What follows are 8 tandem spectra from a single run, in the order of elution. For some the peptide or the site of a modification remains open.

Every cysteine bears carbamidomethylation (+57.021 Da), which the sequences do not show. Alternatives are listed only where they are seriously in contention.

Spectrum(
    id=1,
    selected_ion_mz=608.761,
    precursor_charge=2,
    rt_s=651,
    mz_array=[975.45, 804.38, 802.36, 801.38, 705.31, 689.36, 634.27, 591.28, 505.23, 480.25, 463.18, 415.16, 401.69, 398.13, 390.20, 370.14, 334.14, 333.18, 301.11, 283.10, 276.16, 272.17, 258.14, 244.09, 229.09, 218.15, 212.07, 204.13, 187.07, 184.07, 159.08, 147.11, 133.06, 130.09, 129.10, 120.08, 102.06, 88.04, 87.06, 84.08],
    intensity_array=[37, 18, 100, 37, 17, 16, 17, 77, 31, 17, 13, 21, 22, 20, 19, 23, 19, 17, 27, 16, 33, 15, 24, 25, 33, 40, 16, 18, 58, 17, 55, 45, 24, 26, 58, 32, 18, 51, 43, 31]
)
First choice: DANNPAEN(+0.98)GDAK
Certainty: 99%
Calculated monoisotopic mass: 1215.5004 Da | Intensity explained: 64% | Bonds covered: 10 of 11 | Stretches of unproven order: D1-A2
Fragment assignments: immonium K-NH3 at 84.08, immonium N at 87.06, a1 at 88.04, immonium E at 102.06, y1-H2O at 129.10, y1-NH3 at 130.09, y1 at 147.11, a2 at 159.08, b2 at 187.07, y2 at 218.15, internal NN at 229.09, internal GDA at 244.09, b3-H2O at 283.10, b3 at 301.11, y3 at 333.18, y4 at 390.20, b4-NH3 at 398.13, y8^2 at 401.69, b4 at 415.16, y5 at 505.23, y6 at 634.27, y7 at 705.31, y8 at 802.36

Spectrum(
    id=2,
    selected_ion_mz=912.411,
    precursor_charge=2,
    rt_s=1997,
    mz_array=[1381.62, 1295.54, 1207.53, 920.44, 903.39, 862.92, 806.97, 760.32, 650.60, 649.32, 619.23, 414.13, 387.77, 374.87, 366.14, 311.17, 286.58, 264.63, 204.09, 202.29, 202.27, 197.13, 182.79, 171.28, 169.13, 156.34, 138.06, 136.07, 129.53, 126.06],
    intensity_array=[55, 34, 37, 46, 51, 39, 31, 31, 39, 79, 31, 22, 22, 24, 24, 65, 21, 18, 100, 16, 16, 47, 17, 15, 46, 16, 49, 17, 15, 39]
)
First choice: not identified

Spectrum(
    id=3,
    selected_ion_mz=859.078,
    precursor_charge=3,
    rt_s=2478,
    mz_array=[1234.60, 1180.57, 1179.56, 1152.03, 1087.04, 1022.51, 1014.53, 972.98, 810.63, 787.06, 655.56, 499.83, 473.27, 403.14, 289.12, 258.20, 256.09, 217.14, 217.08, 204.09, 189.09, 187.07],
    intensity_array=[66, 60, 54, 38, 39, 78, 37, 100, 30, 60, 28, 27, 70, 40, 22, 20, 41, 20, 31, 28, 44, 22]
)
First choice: DTGEEVEDGKIEEEGLN(+0.98)EKPGTAK
Certainty: 45%
Fragment assignments: internal GE at 187.07, a2 at 189.09, b2 at 217.08, b3-H2O at 256.09, b4 at 403.14, y5 at 473.27, y18^2 at 972.98, y19^2 at 1022.51, y20^2 at 1087.04

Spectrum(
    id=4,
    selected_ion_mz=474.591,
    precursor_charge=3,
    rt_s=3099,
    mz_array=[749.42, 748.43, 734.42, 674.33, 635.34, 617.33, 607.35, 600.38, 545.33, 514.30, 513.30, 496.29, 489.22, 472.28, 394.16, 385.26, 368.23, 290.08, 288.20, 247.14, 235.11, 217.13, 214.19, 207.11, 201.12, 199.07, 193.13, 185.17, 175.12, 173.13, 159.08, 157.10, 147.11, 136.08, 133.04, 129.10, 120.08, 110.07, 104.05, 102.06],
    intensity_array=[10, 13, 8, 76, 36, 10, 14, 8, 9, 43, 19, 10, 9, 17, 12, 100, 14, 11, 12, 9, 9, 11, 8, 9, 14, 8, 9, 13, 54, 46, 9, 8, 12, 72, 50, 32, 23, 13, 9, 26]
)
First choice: KITEYLCEPLR
Certainty: 99%
Calculated monoisotopic mass: 1420.7384 Da | Intensity explained: 67% | Bonds covered: 7 of 10 | Stretches of unproven order: K1-E4
Fragment assignments: immonium E at 102.06, immonium C(cam) at 133.04, immonium Y at 136.08, y1 at 175.12, y3^2 at 193.13, a2 at 214.19, y2 at 288.20, internal CE at 290.08, y3-NH3 at 368.23, y3 at 385.26, internal TEY at 394.16, b4 at 472.28, y4-H2O at 496.29, y4 at 514.30, a5 at 607.35, b5-H2O at 617.33, b5 at 635.34, y5 at 674.33, b6 at 748.43

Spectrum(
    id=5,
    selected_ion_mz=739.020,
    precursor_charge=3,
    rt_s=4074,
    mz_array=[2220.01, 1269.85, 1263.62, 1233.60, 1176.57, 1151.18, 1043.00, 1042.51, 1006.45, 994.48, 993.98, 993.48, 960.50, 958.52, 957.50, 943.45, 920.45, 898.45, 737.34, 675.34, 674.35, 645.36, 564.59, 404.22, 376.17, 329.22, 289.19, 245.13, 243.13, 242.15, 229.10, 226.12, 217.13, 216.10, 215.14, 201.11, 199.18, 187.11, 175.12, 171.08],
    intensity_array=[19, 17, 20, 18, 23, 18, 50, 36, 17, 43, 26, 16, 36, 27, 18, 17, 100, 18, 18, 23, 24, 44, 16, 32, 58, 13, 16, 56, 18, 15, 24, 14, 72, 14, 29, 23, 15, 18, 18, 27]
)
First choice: MPFPVN(+0.98)HGASSEDSLLQDAAK
Certainty: 80%
Fragment assignments: a2 at 201.11, internal GAS at 216.10, b2 at 229.10, y3 at 289.19, b3 at 376.17, y4 at 404.22, y6 at 645.36, y18^2 at 920.45, y9 at 960.50, y19^2 at 993.98, y19^2 iso1 at 994.48, y20^2 at 1042.51, y11 at 1176.57, y12 at 1263.62

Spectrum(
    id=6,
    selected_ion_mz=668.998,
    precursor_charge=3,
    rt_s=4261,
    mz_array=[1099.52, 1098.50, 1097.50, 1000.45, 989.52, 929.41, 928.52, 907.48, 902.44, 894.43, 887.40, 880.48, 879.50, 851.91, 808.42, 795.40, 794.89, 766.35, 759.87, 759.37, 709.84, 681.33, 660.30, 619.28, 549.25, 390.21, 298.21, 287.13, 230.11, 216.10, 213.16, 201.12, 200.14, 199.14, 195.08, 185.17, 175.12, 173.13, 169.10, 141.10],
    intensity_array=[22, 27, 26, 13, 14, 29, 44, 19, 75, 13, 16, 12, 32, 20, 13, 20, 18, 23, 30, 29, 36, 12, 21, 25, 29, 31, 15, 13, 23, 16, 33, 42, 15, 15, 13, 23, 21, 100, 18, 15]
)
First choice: TVQSGLVSFELCEHLER via the M+1 peak
Certainty: 70%
Fragment assignments: a2 at 173.13, y1 at 175.12, b2 at 201.12, y2-NH3 at 287.13, y10^2 at 660.30, y11^2 at 709.84, y13^2 at 794.89, y15^2 at 902.44

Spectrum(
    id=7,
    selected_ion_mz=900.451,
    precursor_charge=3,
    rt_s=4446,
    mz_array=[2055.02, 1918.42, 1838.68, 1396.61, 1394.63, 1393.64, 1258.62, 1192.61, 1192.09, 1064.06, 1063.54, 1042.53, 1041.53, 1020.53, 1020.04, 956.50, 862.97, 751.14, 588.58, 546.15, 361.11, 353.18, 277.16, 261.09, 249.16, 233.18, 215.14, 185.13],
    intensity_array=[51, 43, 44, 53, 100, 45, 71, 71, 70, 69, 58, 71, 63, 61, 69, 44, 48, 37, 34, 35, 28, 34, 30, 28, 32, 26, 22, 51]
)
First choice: AIMEQSGAWVQLSQKPDGIN(+0.98)LQER
Certainty: 45%
Also possible: AIMEQSGAWVQLSQKPDGINLQ(+0.98)ER (25%); AIMEQSGAWVQ(+0.98)LSQKPDGINLQER (5%); AIMEQSGAWVQLSQ(+0.98)KPDGINLQER (5%)
Same sequence; the site is what is uncertain.
Fragment assignments, taking the likeliest candidate: b2 at 185.13, y16^2 at 956.50, b19^2 at 1020.53, y9 at 1042.53, y19^2 at 1064.06, y21^2 at 1192.61

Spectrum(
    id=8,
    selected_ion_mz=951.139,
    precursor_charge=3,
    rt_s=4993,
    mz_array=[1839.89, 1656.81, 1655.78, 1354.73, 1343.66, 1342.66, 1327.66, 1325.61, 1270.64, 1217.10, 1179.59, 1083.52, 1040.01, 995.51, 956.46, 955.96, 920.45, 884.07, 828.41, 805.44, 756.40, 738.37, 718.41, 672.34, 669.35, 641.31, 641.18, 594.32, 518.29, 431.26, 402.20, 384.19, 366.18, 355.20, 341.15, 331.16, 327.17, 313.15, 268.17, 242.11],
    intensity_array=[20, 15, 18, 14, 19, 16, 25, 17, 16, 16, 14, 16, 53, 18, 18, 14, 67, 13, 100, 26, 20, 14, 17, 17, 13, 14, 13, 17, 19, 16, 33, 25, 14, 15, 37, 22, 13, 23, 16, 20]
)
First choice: TPQERAQQAGDPDLAAYLESRQNYK via the M+2 peak
Certainty: 45%
Fragment assignments: b3 at 327.17, y16^2 at 920.45, y17^2 at 955.96, y11 at 1342.66, y11 iso1 at 1343.66, y16 at 1839.89

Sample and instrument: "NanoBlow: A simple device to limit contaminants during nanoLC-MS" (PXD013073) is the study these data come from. The origin of the sample is Mus musculus. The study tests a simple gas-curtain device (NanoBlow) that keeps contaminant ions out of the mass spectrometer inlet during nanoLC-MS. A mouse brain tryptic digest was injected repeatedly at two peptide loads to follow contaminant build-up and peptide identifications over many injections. Whole mouse brain lysed in SDC, reduced/alkylated, trypsin digested, HLB-SPE cleanup; Easy-nLC 1000 with 7 cm C18-AQ column, 12 or 120 min gradients, Q Exactive positive mode, top-15 DDA HCD. Sample conditions: material: brain tryptic digest; dose: 100 ng peptide injected. The peptides result from digestion with trypsin. Instrument and fragmentation method: Q Exactive, HCD.